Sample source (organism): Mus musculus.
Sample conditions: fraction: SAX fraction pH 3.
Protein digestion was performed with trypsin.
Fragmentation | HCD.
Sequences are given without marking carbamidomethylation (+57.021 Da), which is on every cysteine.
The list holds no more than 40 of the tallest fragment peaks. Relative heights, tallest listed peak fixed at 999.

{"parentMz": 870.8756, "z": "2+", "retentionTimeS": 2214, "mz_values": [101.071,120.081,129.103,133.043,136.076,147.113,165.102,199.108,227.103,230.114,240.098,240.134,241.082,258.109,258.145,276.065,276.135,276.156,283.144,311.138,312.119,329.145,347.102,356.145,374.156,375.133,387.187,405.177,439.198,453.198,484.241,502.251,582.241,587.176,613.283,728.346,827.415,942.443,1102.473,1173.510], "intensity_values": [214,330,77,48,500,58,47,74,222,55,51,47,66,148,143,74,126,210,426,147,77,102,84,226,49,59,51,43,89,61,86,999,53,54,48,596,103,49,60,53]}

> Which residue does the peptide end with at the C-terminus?
K, that is, lysine.

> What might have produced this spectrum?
{"YFQEACDVPEPEEK": "99%"}

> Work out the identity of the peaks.
y4 502.251 | y6 728.346 | Imm-Y 136.076 | a2 283.144 | Imm-F 120.081 | int(EPE) 356.145 | int(PE) 227.103 | Imm-Q 101.071 | y2 276.156 | int(QE) 258.109 | b2 311.138 | y2-18 258.145 | int(FQ) 276.135 | y7 827.415 | int(QEA) 329.145 | b3 439.198 | y4-18 484.241 | int(ACD) 347.102 | y1-18 129.103 | int(PE-28) 199.108 | int(CD) 276.065 | int(PEPE) 453.198 | y9 1102.473 | int(CDV) 375.133 | y1 147.113 | int(QE-28) 230.114 | int(PEPEE) 582.241 | y10 1173.510 | y3-18 387.187 | int(QE-18) 240.098 | y8 942.443 | y5-18 613.283 | Imm-C(cam) 133.043 | int(FQE) 405.177

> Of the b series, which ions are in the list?
b2 and b3.

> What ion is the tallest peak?
m/z 502.251 is assigned as y4, that is, the last 4 residues (PEEK), charge 1+.

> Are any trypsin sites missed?
None present.